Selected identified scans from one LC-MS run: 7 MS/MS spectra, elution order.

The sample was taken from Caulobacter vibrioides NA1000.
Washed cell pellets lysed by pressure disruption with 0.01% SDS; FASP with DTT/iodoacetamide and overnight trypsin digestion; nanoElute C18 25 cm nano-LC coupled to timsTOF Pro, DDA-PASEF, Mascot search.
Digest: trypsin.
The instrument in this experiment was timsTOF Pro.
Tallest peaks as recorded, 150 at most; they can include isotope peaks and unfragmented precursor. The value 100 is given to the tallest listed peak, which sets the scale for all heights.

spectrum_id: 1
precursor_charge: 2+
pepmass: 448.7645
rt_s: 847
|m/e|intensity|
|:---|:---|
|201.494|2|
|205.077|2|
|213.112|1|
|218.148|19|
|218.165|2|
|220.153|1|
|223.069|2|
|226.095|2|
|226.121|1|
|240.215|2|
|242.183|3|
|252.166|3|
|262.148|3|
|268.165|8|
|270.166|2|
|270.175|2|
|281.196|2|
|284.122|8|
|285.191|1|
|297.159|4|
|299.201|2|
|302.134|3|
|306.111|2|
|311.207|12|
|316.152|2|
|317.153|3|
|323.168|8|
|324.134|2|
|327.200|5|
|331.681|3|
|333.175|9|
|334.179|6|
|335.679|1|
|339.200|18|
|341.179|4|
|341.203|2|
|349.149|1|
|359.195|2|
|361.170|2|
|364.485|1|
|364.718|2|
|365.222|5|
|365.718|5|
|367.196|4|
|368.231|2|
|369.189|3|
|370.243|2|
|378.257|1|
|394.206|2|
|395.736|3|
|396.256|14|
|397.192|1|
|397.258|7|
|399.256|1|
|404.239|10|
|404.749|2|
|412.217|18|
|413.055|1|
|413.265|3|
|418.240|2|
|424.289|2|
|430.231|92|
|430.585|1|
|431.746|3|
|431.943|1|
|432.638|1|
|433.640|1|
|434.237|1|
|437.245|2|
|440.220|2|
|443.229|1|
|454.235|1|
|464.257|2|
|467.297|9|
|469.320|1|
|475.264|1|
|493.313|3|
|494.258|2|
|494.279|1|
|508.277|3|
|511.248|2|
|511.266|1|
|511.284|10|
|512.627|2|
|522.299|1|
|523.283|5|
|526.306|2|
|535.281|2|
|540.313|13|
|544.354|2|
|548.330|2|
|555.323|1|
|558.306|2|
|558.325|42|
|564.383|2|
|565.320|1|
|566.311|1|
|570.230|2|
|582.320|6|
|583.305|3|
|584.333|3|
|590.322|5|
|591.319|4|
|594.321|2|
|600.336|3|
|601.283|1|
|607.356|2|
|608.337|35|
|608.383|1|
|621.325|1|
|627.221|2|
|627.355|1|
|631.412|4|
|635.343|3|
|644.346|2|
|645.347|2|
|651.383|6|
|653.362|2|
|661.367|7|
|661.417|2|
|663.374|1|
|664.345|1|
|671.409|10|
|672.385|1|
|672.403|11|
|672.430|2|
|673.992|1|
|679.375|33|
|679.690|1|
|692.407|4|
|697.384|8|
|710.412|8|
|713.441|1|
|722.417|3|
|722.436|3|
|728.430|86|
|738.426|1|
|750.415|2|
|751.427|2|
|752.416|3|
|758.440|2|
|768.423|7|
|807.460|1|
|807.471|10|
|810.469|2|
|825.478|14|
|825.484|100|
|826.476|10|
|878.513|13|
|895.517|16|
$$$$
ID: APGLKPDAK
ID confidence: confident
Monoisotopic mass: 895.5127 Da
Peak annotations:
m/z 218.148: y2
m/z 333.175: y3
m/z 430.231: y4
m/z 558.325: y5
m/z 671.409: y6
m/z 728.430: y7
m/z 364.718: y7^2+
m/z 825.484: y8
m/z 226.121: b3
m/z 339.200: b4
m/z 467.297: b5
m/z 679.375: b7
m/z 750.415: b8
m/z 316.152: y3-17
m/z 412.217: y4-18
m/z 540.313: y5-18
m/z 327.200: y6-18^2+
m/z 710.412: y7-18
m/z 807.471: y8-18
m/z 404.239: y8-18^2+
m/z 661.367: b7-18
m/z 331.681: b7-17^2+
m/z 367.196: b8-17^2+
m/z 311.207: a4
m/z 651.383: a7
m/z 722.417: a8
m/z 268.165: internal-PGL
m/z 284.122: internal-PDA
m/z 341.179: internal-KPD
m/z 493.313: internal-PGLKP
m/z 608.337: internal-PGLKPD

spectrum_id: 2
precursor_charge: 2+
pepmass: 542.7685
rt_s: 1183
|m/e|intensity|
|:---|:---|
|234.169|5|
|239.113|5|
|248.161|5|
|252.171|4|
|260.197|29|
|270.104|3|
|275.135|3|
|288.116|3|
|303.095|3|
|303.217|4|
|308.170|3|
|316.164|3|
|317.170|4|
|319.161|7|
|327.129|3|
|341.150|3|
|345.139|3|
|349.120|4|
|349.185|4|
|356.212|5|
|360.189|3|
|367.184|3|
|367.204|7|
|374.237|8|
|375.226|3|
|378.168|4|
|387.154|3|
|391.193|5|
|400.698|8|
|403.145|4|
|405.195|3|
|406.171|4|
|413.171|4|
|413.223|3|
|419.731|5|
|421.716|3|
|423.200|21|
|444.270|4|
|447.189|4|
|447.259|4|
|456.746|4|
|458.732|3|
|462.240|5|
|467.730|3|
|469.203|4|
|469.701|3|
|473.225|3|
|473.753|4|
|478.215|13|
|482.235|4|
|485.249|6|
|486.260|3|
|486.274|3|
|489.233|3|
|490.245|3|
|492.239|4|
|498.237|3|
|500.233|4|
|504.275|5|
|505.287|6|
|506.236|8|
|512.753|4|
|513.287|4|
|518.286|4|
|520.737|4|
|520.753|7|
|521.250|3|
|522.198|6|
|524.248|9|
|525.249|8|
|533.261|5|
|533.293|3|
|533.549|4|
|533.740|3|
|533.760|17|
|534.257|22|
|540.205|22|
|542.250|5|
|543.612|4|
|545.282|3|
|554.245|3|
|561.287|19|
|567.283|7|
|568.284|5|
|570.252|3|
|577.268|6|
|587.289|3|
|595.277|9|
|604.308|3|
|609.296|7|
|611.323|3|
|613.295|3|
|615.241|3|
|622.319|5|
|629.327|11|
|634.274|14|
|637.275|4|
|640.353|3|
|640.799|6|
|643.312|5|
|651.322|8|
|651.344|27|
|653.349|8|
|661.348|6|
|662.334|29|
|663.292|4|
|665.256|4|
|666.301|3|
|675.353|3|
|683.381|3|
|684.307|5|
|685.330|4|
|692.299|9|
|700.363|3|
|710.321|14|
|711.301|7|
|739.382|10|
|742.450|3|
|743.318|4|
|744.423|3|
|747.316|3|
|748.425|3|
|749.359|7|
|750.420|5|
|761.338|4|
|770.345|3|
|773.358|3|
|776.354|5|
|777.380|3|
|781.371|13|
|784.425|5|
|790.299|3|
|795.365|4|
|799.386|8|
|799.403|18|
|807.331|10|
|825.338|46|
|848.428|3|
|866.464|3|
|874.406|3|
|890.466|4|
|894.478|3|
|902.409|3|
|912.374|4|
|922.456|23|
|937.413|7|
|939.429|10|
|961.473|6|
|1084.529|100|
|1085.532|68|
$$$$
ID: DGLHTADDLK
ID confidence: confident
Monoisotopic mass: 1083.5197 Da
Peak annotations:
m/z 260.197: y2
m/z 375.226: y3
m/z 490.245: y4
m/z 561.287: y5
m/z 662.334: y6
m/z 799.403: y7
m/z 456.746: y8^2+
m/z 485.249: y9^2+
m/z 423.200: b4
m/z 524.248: b5
m/z 595.277: b6
m/z 710.321: b7
m/z 825.338: b8
m/z 413.171: b8^2+
m/z 473.225: y4-17
m/z 781.371: y7-18
m/z 391.193: y7-18^2+
m/z 894.478: y8-18
m/z 405.195: b4-18
m/z 506.236: b5-18
m/z 577.268: b6-18
m/z 692.299: b7-18
m/z 807.331: b8-18
m/z 533.760: p-18^2+
m/z 534.257: p-17^2+
m/z 1084.529: p
m/z 308.170: internal-GLH
m/z 403.145: internal-TADD
m/z 1085.532: p M+1

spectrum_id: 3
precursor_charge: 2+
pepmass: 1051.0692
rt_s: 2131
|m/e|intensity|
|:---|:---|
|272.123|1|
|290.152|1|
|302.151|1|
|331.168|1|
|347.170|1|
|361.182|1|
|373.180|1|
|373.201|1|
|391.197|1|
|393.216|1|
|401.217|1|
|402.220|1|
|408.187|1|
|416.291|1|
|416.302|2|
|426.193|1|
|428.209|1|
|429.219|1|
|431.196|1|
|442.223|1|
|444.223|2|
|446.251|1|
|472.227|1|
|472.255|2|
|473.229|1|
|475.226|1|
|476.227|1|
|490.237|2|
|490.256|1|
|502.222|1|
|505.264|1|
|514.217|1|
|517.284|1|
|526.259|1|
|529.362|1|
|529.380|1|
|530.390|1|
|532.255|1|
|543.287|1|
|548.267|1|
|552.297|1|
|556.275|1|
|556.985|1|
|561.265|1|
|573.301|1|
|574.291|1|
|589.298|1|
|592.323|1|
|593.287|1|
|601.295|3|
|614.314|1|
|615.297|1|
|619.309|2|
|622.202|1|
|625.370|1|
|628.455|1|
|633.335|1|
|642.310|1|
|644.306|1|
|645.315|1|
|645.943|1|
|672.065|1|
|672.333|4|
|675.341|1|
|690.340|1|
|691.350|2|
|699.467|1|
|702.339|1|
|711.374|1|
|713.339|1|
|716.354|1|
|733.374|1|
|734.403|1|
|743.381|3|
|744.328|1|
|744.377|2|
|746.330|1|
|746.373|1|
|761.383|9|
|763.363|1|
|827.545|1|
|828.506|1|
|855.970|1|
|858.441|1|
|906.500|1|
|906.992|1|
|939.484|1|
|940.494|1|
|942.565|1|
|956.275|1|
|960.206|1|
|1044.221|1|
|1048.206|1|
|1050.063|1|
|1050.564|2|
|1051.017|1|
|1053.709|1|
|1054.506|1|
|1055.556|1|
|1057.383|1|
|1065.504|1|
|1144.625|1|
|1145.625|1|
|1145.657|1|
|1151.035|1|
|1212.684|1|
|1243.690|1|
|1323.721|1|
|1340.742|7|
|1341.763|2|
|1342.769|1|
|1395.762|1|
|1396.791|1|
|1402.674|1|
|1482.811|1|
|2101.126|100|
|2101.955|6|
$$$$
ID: AFATVEAAPVSDDQAVILKR
ID confidence: probable
Monoisotopic mass: 2100.1215 Da
Peak annotations:
m/z 416.302: y3
m/z 529.380: y4
m/z 628.455: y5
m/z 827.545: y7
m/z 942.565: y8
m/z 1144.625: y10
m/z 1243.690: y11
m/z 1340.742: y12
m/z 1482.811: y14
m/z 855.970: y16^2+
m/z 906.500: y17^2+
m/z 290.152: b3
m/z 391.197: b4
m/z 490.256: b5
m/z 619.309: b6
m/z 690.340: b7
m/z 761.383: b8
m/z 858.441: b9
m/z 1323.721: y12-17
m/z 373.180: b4-18
m/z 472.255: b5-18
m/z 601.295: b6-18
m/z 672.333: b7-18
m/z 743.381: b8-18
m/z 939.484: b10-18
m/z 2101.126: p
m/z 272.123: internal-EAA
m/z 514.217: internal-PVSDD
m/z 940.494: b10-18 M+1
m/z 1145.625: y10 M+1

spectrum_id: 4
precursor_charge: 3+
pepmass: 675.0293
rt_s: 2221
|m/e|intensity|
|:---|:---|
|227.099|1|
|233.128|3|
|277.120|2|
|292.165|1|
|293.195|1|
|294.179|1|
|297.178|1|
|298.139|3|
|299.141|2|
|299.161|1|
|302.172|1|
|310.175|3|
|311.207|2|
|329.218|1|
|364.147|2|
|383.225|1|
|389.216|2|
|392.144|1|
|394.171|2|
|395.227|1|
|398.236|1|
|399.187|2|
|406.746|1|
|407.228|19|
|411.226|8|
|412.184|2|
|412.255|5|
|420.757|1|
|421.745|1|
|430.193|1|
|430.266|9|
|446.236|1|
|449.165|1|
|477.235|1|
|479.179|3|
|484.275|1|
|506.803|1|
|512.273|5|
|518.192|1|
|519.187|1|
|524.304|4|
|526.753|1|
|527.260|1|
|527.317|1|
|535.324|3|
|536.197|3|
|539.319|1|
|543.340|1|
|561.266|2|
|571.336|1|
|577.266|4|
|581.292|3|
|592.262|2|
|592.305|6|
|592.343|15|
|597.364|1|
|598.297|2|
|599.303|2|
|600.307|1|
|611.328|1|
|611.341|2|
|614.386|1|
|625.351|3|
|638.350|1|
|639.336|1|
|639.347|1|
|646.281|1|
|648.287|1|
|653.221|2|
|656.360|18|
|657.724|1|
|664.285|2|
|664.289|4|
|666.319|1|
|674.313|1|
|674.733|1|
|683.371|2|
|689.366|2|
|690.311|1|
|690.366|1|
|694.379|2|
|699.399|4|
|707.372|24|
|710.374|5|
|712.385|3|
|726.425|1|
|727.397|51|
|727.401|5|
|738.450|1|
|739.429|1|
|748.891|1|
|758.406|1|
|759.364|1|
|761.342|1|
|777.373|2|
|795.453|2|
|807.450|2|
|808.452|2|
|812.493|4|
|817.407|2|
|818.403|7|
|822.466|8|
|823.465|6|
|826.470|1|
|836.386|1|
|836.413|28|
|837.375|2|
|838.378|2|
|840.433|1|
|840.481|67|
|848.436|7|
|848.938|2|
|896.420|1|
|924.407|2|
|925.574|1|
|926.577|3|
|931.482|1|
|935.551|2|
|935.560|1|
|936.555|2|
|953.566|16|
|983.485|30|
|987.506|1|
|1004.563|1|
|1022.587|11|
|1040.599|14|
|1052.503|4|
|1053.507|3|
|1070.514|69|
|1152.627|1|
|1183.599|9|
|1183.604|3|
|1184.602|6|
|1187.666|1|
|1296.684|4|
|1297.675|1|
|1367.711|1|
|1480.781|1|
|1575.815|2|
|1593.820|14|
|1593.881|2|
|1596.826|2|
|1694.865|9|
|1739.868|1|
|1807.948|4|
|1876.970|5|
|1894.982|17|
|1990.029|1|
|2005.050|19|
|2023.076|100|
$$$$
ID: KSITPEALISFEDGKPYK
ID confidence: confident
Monoisotopic mass: 2022.0674 Da
Peak annotations:
m/z 310.175: y2
m/z 407.228: y3
m/z 535.324: y4
m/z 592.343: y5
m/z 707.372: y6
m/z 836.413: y7
m/z 983.485: y8
m/z 1070.514: y9
m/z 1183.599: y10
m/z 592.305: y10^2+
m/z 1296.684: y11
m/z 1367.711: y12
m/z 748.891: y13^2+
m/z 1593.820: y14
m/z 1694.865: y15
m/z 1807.948: y16
m/z 1894.982: y17
m/z 329.218: b3
m/z 430.266: b4
m/z 527.317: b5
m/z 656.360: b6
m/z 727.397: b7
m/z 840.481: b8
m/z 953.566: b9
m/z 1040.599: b10
m/z 1187.666: b11
m/z 1876.970: b17
m/z 292.165: y2-18
m/z 389.216: y3-18
m/z 689.366: y6-18
m/z 818.403: y7-18
m/z 1052.503: y9-18
m/z 526.753: y9-18^2+
m/z 1575.815: y14-18
m/z 311.207: b3-18
m/z 412.255: b4-18
m/z 638.350: b6-18
m/z 639.336: b6-17
m/z 710.374: b7-17
m/z 822.466: b8-18
m/z 935.560: b9-18
m/z 1022.587: b10-18
m/z 699.399: a7
m/z 925.574: a9
m/z 2023.076: p
m/z 277.120: internal-FE
m/z 298.139: internal-PEA
m/z 302.172: internal-SIT
m/z 364.147: internal-SFE
m/z 392.144: internal-FED
m/z 399.187: internal-TPEA
m/z 411.226: internal-PEAL
m/z 430.193: internal-EDGK
m/z 446.236: internal-GKPY
m/z 449.165: internal-FEDG
m/z 477.235: internal-ISFE
m/z 479.179: internal-SFED
m/z 524.304: internal-PEALI
m/z 611.341: internal-PEALIS
m/z 690.366: y6-18 M+1
m/z 823.465: b8-18 M+1
m/z 1053.507: y9-18 M+1
m/z 1184.602: y10 M+1

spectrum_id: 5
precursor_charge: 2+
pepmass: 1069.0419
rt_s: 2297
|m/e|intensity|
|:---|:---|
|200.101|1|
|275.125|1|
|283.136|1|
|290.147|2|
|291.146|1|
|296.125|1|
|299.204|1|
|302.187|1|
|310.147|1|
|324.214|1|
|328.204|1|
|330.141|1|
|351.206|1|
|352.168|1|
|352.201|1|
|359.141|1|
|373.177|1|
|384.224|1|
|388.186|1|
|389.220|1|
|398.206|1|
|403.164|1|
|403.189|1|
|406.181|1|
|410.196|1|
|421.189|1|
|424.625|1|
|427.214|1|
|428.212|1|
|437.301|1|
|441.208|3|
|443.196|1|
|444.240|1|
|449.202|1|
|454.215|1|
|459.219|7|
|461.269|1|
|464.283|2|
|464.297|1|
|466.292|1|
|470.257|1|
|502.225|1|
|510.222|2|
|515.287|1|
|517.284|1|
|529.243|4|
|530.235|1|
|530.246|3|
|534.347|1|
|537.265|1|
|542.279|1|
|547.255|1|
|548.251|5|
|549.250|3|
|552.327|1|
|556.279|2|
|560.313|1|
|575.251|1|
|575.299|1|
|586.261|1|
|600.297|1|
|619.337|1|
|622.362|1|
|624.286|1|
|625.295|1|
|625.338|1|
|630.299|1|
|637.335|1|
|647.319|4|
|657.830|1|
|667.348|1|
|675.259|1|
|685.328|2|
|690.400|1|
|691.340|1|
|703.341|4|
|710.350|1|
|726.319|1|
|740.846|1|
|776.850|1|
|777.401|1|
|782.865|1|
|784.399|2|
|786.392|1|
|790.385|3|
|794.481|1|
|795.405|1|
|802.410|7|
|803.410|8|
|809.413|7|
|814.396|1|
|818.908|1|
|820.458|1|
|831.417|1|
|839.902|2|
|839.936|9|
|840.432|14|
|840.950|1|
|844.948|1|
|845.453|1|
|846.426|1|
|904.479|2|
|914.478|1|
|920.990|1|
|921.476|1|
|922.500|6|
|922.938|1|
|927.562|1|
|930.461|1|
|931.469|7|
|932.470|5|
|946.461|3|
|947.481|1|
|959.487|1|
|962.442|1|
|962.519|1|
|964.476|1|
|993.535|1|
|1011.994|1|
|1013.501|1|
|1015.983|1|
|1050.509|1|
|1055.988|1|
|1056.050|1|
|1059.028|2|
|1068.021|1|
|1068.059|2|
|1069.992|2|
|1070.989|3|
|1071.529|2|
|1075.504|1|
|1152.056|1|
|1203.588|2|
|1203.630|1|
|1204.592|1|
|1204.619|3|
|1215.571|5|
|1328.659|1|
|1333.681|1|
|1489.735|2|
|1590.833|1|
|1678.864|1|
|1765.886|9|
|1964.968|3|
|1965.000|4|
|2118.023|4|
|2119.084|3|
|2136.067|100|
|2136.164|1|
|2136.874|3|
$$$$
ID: TAAQSPPGVLPDAAATNWVDR
ID confidence: probable
Monoisotopic mass: 2136.0600 Da
Peak annotations:
m/z 290.147: y2
m/z 389.220: y3
m/z 575.299: y4
m/z 790.385: y6
m/z 1215.571: y11
m/z 1328.659: y12
m/z 1678.864: y16
m/z 839.936: y16^2+
m/z 1765.886: y17
m/z 947.481: y18^2+
m/z 1964.968: y19
m/z 459.219: b5
m/z 556.279: b6
m/z 710.350: b8
m/z 809.413: b9
m/z 922.500: b10
m/z 831.417: y16-17^2+
m/z 441.208: b5-18
m/z 904.479: b10-18
m/z 351.206: internal-PPGV
m/z 840.432: y16^2+ M+1

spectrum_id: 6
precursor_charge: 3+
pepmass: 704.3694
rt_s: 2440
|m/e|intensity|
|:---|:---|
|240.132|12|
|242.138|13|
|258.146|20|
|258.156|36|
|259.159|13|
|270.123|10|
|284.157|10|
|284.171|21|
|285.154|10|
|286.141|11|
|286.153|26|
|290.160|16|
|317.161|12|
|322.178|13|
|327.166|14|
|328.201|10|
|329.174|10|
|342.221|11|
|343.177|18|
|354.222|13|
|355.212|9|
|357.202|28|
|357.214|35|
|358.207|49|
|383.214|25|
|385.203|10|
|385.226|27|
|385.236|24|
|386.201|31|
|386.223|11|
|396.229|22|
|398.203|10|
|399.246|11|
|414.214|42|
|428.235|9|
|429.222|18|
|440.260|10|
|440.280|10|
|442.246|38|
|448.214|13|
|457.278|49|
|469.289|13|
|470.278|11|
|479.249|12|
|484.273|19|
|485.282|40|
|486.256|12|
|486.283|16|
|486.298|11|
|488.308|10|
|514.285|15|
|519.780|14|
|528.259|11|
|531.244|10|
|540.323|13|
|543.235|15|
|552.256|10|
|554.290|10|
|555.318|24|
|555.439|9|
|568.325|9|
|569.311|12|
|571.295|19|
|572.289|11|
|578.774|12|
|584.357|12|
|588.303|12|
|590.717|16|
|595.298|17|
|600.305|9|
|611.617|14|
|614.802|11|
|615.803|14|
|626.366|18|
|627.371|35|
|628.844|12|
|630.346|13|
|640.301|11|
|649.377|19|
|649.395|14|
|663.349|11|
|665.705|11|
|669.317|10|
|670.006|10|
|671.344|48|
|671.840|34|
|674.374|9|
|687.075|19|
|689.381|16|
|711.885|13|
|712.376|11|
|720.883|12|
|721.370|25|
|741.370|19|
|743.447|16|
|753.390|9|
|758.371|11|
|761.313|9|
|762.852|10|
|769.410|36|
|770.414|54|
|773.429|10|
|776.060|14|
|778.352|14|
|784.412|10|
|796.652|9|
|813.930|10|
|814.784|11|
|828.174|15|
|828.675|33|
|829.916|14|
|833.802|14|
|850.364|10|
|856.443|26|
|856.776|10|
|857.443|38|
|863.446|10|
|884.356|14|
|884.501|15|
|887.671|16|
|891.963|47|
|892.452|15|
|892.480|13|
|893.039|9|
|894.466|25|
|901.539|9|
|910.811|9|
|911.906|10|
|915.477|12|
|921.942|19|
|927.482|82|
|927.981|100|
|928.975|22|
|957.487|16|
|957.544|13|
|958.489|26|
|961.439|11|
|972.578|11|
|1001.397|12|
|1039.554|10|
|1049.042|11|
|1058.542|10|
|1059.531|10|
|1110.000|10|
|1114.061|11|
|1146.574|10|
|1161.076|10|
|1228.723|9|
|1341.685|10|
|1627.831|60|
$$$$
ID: TGVAGVWVIGDVTSGPM(ox)LAHK
ID confidence: confident
Monoisotopic mass: 2110.0881 Da
Peak annotations:
m/z 284.171: y2
m/z 355.212: y3
m/z 712.376: y6
m/z 769.410: y7
m/z 385.203: y7^2+
m/z 856.443: y8
m/z 957.487: y9
m/z 479.249: y9^2+
m/z 614.802: y12^2+
m/z 1341.685: y13
m/z 720.883: y14^2+
m/z 813.930: y15^2+
m/z 863.446: y16^2+
m/z 891.963: y17^2+
m/z 927.482: y18^2+
m/z 258.146: b3
m/z 386.201: b5
m/z 671.344: b7
m/z 770.414: b8
m/z 519.780: y10-18^2+
m/z 711.885: y14-18^2+
m/z 240.132: b3-18
m/z 358.207: a5
m/z 285.154: internal-GVAG
m/z 286.141: internal-IGD
m/z 343.177: internal-GVW
m/z 385.226: internal-VWV
m/z 414.214: internal-AGVW
m/z 442.246: internal-GVWV
m/z 927.981: y18^2+ M+1

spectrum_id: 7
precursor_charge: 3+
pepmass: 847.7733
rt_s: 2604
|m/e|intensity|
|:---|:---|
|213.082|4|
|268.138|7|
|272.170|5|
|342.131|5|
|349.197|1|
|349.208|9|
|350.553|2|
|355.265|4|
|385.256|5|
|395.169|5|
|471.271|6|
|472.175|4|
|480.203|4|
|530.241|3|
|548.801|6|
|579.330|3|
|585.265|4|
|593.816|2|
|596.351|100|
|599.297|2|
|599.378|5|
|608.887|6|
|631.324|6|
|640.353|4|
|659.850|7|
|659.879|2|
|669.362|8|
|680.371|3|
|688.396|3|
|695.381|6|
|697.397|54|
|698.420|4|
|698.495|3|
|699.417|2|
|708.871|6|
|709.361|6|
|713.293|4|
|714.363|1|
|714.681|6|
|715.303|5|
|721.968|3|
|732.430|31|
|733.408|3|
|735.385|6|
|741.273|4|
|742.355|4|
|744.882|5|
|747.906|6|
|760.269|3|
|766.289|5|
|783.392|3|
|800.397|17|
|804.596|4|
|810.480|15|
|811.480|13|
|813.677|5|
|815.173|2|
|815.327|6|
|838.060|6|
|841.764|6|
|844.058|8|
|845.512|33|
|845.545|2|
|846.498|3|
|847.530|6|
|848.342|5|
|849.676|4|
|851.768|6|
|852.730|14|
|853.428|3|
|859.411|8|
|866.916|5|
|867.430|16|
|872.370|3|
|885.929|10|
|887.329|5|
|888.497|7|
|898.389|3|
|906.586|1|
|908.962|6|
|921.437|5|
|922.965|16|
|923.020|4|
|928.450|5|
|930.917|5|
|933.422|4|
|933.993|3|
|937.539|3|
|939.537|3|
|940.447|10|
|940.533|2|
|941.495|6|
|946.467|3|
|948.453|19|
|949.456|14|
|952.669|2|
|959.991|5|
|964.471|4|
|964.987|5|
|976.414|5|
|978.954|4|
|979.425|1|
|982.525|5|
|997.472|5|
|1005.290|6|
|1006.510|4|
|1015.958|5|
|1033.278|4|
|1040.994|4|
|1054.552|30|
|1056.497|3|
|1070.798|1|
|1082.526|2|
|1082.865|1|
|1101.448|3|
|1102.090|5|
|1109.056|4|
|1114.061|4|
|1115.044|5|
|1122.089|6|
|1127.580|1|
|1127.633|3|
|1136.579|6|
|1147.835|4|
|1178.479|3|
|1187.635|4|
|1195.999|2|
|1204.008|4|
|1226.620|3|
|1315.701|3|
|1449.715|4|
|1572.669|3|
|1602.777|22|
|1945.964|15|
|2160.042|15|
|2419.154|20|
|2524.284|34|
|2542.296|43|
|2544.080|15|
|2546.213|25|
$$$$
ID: LKLTFELPDEETADELTPNLPR
ID confidence: confident
Monoisotopic mass: 2540.3010 Da
Peak annotations:
m/z 272.170: y2
m/z 385.256: y3
m/z 596.351: y5
m/z 697.397: y6
m/z 349.208: y6^2+
m/z 810.480: y7
m/z 939.537: y8
m/z 1054.552: y9
m/z 1226.620: y11
m/z 355.265: b3
m/z 732.430: b6
m/z 845.512: b7
m/z 593.816: b10^2+
m/z 1315.701: b11
m/z 708.871: b12^2+
m/z 1602.777: b14
m/z 922.965: b16^2+
m/z 1945.964: b17
m/z 579.330: y5-17
m/z 680.371: y6-17
m/z 735.385: b13-18^2+
m/z 964.471: b17-18^2+
m/z 964.987: b17-17^2+
m/z 841.764: p-18^3+
m/z 342.131: internal-PDE
m/z 811.480: y7 M+1
m/z 940.533: y8 M+1